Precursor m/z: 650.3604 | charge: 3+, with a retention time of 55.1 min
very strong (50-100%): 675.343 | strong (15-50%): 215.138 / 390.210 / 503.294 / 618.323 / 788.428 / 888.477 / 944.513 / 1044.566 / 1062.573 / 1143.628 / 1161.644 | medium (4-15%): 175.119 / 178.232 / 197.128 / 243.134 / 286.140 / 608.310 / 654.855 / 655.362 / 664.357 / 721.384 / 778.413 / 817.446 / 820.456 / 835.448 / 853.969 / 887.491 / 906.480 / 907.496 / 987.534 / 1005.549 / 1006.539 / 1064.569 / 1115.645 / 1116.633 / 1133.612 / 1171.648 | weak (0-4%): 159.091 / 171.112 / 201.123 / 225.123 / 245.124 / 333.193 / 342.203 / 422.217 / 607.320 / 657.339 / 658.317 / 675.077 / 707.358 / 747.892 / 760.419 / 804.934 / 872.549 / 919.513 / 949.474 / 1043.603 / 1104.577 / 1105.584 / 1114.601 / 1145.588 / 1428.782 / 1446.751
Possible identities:
1) ELVLWHGAVGVLGDIGASR: 99%
Chemical formula: C88H141N25O25 | Monoisotopic mass: 1948.0530 Da | Precursor error: +3.2 ppm | Intensity explained: 84% | Bond coverage: 16 of 18 | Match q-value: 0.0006 | From protein: Uncharacterized protein (I4F81_006798, A0ACC3C2R1) | Residues: 147-165 | Order not shown by the fragments: E1-L2, A17-S18
Peak identities:
  159.091 imm(W)
  171.112 int. AV
  175.119 y1
  215.138 a2
  225.123 b2-H2O
  243.134 b2
  245.124 y2-NH3
  286.140 int. LGD
  333.193 y3
  342.203 b3
  390.210 y4
  503.294 y5
  618.323 y6
  654.855 y14(2+)
  655.362 y14(2+) iso1
  657.339 y7-H2O
  658.317 y7-NH3
  675.343 y7
  747.892 y15(2+)
  760.419 b6-H2O
  778.413 b6
  788.428 y8
  817.446 b7-H2O
  835.448 b7
  853.969 y17(2+)
  887.491 y9
  888.477 b8-H2O
  906.480 b8
  944.513 y10
  987.534 b9-H2O
  1005.549 b9
  1043.603 y11
  1044.566 b10-H2O
  1062.573 b10
  1143.628 b11-H2O
  1161.644 b11
  1171.648 y13
  1428.782 b14-H2O
  1446.751 b14

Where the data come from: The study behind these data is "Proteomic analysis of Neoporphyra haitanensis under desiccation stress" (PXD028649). The biological source of the sample is Pyropia haitanensis. Digestion was done with trypsin. Mass spectrometer Orbitrap Fusion Lumos, fragmentation HCD.